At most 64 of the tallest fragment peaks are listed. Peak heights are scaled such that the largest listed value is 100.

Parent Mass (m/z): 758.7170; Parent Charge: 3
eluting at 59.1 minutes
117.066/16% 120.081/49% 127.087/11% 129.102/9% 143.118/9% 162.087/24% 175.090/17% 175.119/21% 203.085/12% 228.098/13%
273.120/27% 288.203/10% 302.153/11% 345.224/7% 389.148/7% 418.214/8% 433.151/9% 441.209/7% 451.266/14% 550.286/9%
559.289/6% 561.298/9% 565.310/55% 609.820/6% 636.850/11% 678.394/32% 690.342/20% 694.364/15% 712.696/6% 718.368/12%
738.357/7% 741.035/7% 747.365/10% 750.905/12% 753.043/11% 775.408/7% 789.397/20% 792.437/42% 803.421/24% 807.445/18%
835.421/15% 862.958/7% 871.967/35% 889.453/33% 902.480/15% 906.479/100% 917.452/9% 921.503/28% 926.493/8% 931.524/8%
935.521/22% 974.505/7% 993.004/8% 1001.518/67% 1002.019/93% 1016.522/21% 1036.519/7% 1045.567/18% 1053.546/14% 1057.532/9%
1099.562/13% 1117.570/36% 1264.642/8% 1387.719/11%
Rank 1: [Carbamidomethyl]-SQC[Carbamidomethyl]VELIDNINKIESEGLR
How sure: tentative
Neutral mass: 2273.129 Da
Interpreted peaks:
117.066/16% [a1] 120.081/49% [?] 127.087/11% [?] 129.102/9% [?] 143.118/9% [?] 162.087/24% [?] 175.090/17% [?] 175.119/21% [y1] 203.085/12% [?] 228.098/13% [?]
273.120/27% [b2] 288.203/10% [y2] 302.153/11% [?] 345.224/7% [y3] 389.148/7% [int C[Carbamidomethyl]VE] 418.214/8% [?] 433.151/9% [b3] 441.209/7% [?] 451.266/14% [?] 550.286/9% [?]
559.289/6% [?] 561.298/9% [y5] 565.310/55% [?] 609.820/6% [?] 636.850/11% [y11²⁺] 678.394/32% [?] 690.342/20% [y6] 694.364/15% [y12²⁺] 712.696/6% [?] 718.368/12% [?]
738.357/7% [?] 741.035/7% [?] 747.365/10% [?] 750.905/12% [y13²⁺] 753.043/11% [precursor-NH3³⁺] 775.408/7% [?] 789.397/20% [?] 792.437/42% [?] 803.421/24% [y7] 807.445/18% [y14²⁺]
835.421/15% [?] 862.958/7% [y15-H2O²⁺] 871.967/35% [y15²⁺] 889.453/33% [?] 902.480/15% [?] 906.479/100% [?] 917.452/9% [?] 921.503/28% [y16²⁺] 926.493/8% [?] 931.524/8% [y8]
935.521/22% [?] 974.505/7% [?] 993.004/8% [y17-NH3²⁺] 1001.518/67% [y17²⁺] 1002.019/93% [y17²⁺+i] 1016.522/21% [?] 1036.519/7% [?] 1045.567/18% [y9] 1053.546/14% [?] 1057.532/9% [?]
1099.562/13% [?] 1117.570/36% [?] 1264.642/8% [?] 1387.719/11% [y12]

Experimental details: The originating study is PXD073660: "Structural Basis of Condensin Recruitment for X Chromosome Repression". Species: Caenorhabditis elegans. Recorded for this sample: treatment: BS3 cross-linking; dose: 0.5 mM BS3; extract: in-gel trypsin digest of cross-linked bands. Digestion enzyme: trypsin. The instrument used was Orbitrap Ascend.